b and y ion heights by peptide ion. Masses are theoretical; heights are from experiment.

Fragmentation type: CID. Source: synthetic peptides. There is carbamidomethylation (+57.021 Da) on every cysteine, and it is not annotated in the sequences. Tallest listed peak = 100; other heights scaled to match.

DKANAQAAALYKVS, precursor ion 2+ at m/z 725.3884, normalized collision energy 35
244.129	1	b2
315.166	2	b3
333.213	6	y3
429.209	1	b4
496.277	6	y4
500.246	2	b5
559.285	1	b11++
609.361	6	y5
623.333	4	b12++
628.305	4	b6
667.875	14	y13++
672.867	100	b13++
680.398	6	y6
699.342	6	b7
751.435	4	y7
770.379	6	b8
822.472	5	y8
841.416	9	b9
950.531	4	y9
954.500	22	b10
1021.568	4	y10
1117.564	34	b11
1135.611	6	y11
1206.648	8	y12
1245.659	5	b12

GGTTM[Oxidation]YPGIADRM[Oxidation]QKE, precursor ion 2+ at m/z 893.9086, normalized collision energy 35
580.790	10	y10++
627.244	10	b6
662.322	10	y11++
707.350	37	y5
724.297	3	b7
735.839	7	y12++
756.334	7	b14++
786.363	10	y13++
820.382	27	b15++
822.377	17	y6
836.887	7	y14++
965.440	7	b10
1006.499	7	y8
1063.520	10	y9
1080.467	20	b11
1160.573	100	y10
1236.568	7	b12
1323.636	20	y11
1383.603	3	b13
1511.662	7	b14

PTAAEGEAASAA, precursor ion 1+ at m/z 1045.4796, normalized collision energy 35
470.225	6	b5
527.246	5	b6
576.262	1	y7
656.289	12	b7
727.326	17	b8
776.342	4	y9
798.363	41	b9
847.379	4	y10
885.395	39	b10
948.427	1	y11
956.432	100	b11

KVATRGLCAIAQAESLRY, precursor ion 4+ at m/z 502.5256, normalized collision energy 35
182.081	9	y1
200.631	7	b4++
269.653	3	y4++
334.174	5	y5++
338.182	8	y2
357.543	6	b10+++
369.693	13	y6++
381.222	21	b11+++
423.908	37	b12+++
433.722	4	y7++
443.750	2	b8++
447.587	78	b13+++
451.266	15	y3
469.241	5	y8++
479.269	13	b9++
490.601	50	b14+++
519.612	19	b15+++
535.811	57	b10++
536.616	9	y14+++
538.298	56	y4
557.307	3	b16+++
571.329	35	b11++
609.340	60	b17+++
627.000	4	y17+++
635.358	100	b12++
667.341	31	y5
670.877	55	b13++
726.462	1	b7
735.398	11	b14++
738.378	25	y6
778.914	1	b15++
866.437	1	y7

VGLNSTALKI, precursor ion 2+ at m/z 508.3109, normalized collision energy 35
157.097	5	b2
260.197	90	y2
270.181	13	b3
373.281	25	y3
384.224	25	b4
430.266	43	y8++
442.764	30	b9++
444.318	24	y4
458.777	8	y9++
471.256	8	b5
545.366	31	y5
572.304	4	b6
632.398	60	y6
643.341	14	b7
746.441	96	y7
756.425	100	b8
859.525	36	y8
884.520	43	b9
916.546	53	y9

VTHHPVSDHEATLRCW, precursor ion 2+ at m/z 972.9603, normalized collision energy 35
338.182	4	b3
475.241	18	b4
521.229	4	y3
634.313	3	y4
671.362	4	b6
735.361	10	y5
790.900	7	b14++
804.373	29	y13++
806.398	13	y6
870.915	6	b15++
873.421	65	b8
923.426	6	y15++
935.440	4	y7
1010.480	3	b9
1072.499	64	y8
1139.523	7	b10
1187.526	4	y9
1210.560	3	b11
1274.558	12	y10
1311.608	1	b12
1373.627	4	y11
1424.692	2	b13
1470.679	100	y12
1607.738	9	y13

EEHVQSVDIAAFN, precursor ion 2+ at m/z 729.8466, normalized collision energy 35
280.129	21	y2
351.166	9	y3
422.203	12	y4
519.249	2	b9++
535.287	8	y5
554.767	14	b10++
590.286	61	b11++
623.278	11	b5
650.314	25	y6
663.820	100	b12++
665.325	2	y12++
710.310	2	b6
809.379	20	b7
836.415	6	y8
924.406	10	b8
964.473	2	y9
1037.490	38	b9
1108.527	34	b10
1179.564	70	b11
1326.632	7	b12

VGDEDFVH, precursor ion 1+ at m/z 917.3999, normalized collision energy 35
272.124	1	b3
401.167	7	b4
402.214	18	y3
516.194	29	b5
517.241	12	y4
646.283	39	y5
663.262	68	b6
761.310	13	y6
762.330	100	b7
818.332	6	y7

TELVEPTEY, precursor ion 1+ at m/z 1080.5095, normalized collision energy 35
412.171	2	y3
443.250	2	b4
509.224	100	y4
572.293	10	b5
638.267	22	y5
669.345	5	b6
737.335	7	y6
770.393	9	b7
850.419	13	y7
899.436	73	b8

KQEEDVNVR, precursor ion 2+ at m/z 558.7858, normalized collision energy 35
175.119	6	y1
257.161	10	b2
258.127	3	b4++
274.187	8	y2
386.203	8	b3
388.230	24	y3
430.709	2	y7++
487.299	71	y4
494.738	8	y8++
515.246	4	b4
602.326	27	y5
630.273	35	b5
729.341	3	b6
731.368	32	y6
843.384	3	b7
860.411	100	y7
942.453	6	b8
988.469	80	y8

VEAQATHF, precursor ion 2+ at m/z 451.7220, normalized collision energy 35
166.086	2	y1
229.118	52	b2
300.155	9	b3
303.145	5	y2
337.666	4	y6++
369.182	6	b7++
402.188	1	y7++
404.193	8	y3
428.214	7	b4
475.230	17	y4
499.251	3	b5
600.299	2	b6
603.289	13	y5
674.326	100	y6
737.358	3	b7
803.368	7	y7

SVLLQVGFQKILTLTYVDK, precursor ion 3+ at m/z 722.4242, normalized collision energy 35
262.140	5	y2
300.192	19	b3
313.163	2	y5++
361.208	4	y3
413.276	16	b4
420.229	3	y7++
476.771	9	y8++
524.271	28	y4
533.313	10	y9++
541.334	10	b5
550.827	36	b10++
597.361	11	y10++
607.369	66	b11++
625.319	36	y5
640.403	28	b6
661.390	12	y11++
663.911	39	b12++
697.424	28	b7
714.435	66	b13++
734.924	10	y12++
738.403	21	y6
763.435	39	y13++
770.977	9	b14++
812.969	34	y14++
821.501	29	b15++
839.451	78	y7
844.493	8	b8
876.998	56	y15++
903.032	4	b16++
933.540	60	y16++
952.535	75	y8
972.551	10	b9
990.082	100	y17++
1010.080	7	b18++
1039.617	8	y18++
1065.619	10	y9
1100.646	18	b10
1213.730	8	b11
1326.814	1	b12